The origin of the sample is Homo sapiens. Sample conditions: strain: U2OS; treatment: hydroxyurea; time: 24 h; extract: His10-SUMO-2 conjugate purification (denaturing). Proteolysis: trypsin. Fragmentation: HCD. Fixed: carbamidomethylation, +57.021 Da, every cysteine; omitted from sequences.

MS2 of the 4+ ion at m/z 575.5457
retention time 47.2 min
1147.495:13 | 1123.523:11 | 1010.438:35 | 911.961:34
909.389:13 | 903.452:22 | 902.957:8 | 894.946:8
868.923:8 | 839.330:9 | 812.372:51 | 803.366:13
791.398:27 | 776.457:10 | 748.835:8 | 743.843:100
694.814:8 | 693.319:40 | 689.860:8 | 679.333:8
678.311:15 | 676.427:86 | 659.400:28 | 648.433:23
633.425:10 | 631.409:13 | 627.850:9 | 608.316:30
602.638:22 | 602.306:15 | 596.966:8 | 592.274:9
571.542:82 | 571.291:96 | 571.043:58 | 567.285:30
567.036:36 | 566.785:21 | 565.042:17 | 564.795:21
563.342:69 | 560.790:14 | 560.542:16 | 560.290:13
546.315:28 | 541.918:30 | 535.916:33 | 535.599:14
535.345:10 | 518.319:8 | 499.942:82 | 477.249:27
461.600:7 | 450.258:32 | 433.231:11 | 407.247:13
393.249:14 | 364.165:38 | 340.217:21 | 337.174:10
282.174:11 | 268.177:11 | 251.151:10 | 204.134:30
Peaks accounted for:
743.843 y13(2+)
571.291 parent-NH3(4+)
676.427 b5
571.542 parent-NH3(4+) isotope
563.342 b4
571.043 parent-H2O(4+)
812.372 y14(2+)
693.319 y12(2+)
364.165 y3
911.961 b15(2+)
450.258 b3
541.918 y14(3+)
608.316 b15(3+)
204.134 y2
659.400 b5-NH3
546.315 b4-NH3
477.249 y4
648.433 a5
903.452 b15-NH3(2+)
803.366 y14-H2O(2+)
407.247 b6(2+)
433.231 b3-NH3
282.174 b4(2+)
535.345 a4
251.151 HL internal
337.174 b2
592.274 y5
902.957 b15-H2O(2+)
868.923 y15(2+)
Possible peptides:
1. [Carbamyl]-RHLLIHTGVRSFSCDICGK | 99%
PTMs: carbamylation on the N-terminus
Monoisotopic mass: 2298.1474 Da
Mass error: +2.7 ppm
Matched intensity: 62%
Bond coverage: 10 of 18
Species: Homo sapiens
Neutral mass: 2298.154 Da
Order not fixed by the main ion series: R1-H2, G8-C14, G18-K19